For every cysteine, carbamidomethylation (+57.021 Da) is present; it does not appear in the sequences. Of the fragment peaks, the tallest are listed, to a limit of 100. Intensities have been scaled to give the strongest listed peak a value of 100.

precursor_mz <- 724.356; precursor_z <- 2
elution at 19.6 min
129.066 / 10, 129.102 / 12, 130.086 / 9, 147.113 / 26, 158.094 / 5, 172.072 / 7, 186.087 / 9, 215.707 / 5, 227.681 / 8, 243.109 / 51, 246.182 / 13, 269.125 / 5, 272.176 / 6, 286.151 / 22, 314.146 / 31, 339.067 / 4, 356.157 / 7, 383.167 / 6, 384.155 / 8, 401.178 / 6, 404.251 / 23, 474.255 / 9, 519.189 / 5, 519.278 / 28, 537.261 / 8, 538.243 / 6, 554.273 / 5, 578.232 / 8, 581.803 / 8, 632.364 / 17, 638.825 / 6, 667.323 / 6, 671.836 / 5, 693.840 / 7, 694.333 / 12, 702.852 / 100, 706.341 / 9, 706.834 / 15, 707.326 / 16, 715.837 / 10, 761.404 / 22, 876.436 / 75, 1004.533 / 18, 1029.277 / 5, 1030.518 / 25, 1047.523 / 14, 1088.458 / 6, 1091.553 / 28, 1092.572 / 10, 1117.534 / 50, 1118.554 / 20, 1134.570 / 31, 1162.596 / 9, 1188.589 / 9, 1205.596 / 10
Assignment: AGNASK(+43.01)DEIDSAVK
Confidence: fairly high
Mods: carbamylation on K6
Chemical formula: C58H98N18O25
Explained intensity: 56%
Order taken from the database: A1-G2, S11-A12
Peaks accounted for:
147.11	y1
246.18	y2
404.25	y4
519.28	y5
632.36	y6
761.40	y7
876.44	y8
1047.52	y9
1134.57	y10
1205.60	y11
129.07	b2
243.11	b3
314.15	b4
401.18	b5
129.10	y1-H2O
130.09	y1-NH3
1117.53	y10-NH3
383.17	b5-H2O
384.16	b5-NH3
554.27	b6-H2O
286.15	a4
715.84	prec-NH3^2
158.09	NA-CO internal
172.07	GN internal
186.09	NA internal

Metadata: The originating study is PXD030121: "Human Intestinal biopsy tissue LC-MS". The sample was prepared from Homo sapiens. The sample: material: colon biopsy tissue; clinical group: severe ulcerative colitis; treatment: none (no infliximab history). The protease here was trypsin. Spectra from Orbitrap Exploris 480, fragmentation method HCD.